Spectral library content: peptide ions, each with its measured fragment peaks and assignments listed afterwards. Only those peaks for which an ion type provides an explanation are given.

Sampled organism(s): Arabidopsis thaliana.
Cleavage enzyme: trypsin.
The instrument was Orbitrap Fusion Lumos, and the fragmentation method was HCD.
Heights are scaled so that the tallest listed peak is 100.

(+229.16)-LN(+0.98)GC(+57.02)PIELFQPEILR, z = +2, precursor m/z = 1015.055
120.081 7 imm. F
175.119 38 y1
183.149 8 PI-CO internal
211.144 4 PI internal
227.103 19 PE internal
230.170 73 whole tag
271.177 6 y2-NH3
276.134 4 FQ internal
315.260 30 a1
340.187 28 PIE internal
343.255 37 b1
401.288 23 y3
453.271 11 PIEL internal
458.282 100 b2
515.303 19 b3
564.305 5 y9-NH3++
600.339 4 PIELF internal
610.357 16 y5-NH3
627.384 36 y5
647.339 56 a4
675.334 67 b4
728.400 5 PIELFQ internal
755.442 12 y6
772.385 8 b5
857.476 15 a6
885.473 22 b6
902.510 14 y7
1006.051 4 p-H2O++
1127.599 32 b8
1144.635 20 y9
1257.716 8 y10
1274.666 18 b9
1354.773 69 y11
1402.722 19 b10
1514.802 8 y12
1571.823 64 y13
1669.832 4 y14-NH3
1686.850 23 y14
1687.856 27 y14 iso1
Assignment confidence: 99%